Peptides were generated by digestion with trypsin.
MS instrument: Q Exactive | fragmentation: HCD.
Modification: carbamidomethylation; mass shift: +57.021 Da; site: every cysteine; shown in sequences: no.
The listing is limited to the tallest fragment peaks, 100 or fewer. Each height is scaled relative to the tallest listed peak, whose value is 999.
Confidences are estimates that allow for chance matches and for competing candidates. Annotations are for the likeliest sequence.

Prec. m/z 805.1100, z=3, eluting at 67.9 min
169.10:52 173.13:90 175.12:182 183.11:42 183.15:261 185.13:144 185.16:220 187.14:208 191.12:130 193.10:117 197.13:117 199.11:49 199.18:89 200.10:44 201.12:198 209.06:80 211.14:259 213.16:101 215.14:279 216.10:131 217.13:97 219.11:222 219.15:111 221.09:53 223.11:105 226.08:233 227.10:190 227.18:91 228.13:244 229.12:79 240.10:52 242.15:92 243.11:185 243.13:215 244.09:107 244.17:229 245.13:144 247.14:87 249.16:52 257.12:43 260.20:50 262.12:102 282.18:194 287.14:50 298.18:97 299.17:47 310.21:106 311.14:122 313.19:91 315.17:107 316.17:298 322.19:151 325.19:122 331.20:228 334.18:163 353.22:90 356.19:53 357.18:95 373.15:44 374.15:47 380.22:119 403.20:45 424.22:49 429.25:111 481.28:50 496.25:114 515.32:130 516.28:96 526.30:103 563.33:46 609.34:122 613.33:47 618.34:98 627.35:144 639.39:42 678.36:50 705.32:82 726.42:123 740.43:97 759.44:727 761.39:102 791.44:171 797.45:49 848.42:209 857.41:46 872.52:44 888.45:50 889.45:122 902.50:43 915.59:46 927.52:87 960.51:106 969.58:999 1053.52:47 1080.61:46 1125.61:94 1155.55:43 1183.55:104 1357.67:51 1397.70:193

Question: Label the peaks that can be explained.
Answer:
- a2, 173.13
- b2-H2O, 183.11
- b2, 201.12
- int. AIG, 242.15
- y2, 244.17
- y5-H2O++, 249.16
- b3-H2O, 282.18
- int. LSP, 298.18
- y3-H2O, 313.19
- int. SVQ, 315.17
- int. PFA, 316.17
- y3, 331.20
- int. IGY, 334.18
- int. VQQ, 356.19
- int. LEN, 357.18
- y7++, 380.22
- int. LPFA, 429.25
- y5, 515.32
- int. PFALS, 516.28
- int. PLPFA, 526.30
- b6-H2O, 609.34
- int. PFALSP, 613.33
- b6, 627.35
- int. PLPFAL, 639.39
- b7, 740.43
- y7, 759.44
- b8, 797.45
- y8, 872.52
- b9, 960.51
- y9, 969.58
- y10-NH3, 1080.61

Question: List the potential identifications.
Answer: LSVQQAIGYLENQPLPFALSPK, near certain

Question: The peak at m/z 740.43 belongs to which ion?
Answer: For m/z 740.43, the assignment is b7: the first 7 residues (LSVQQAI), charge 1+.

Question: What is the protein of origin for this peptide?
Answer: Periplasmic solute binding receptor protein (torT, B6EI78), residues 277 to 298.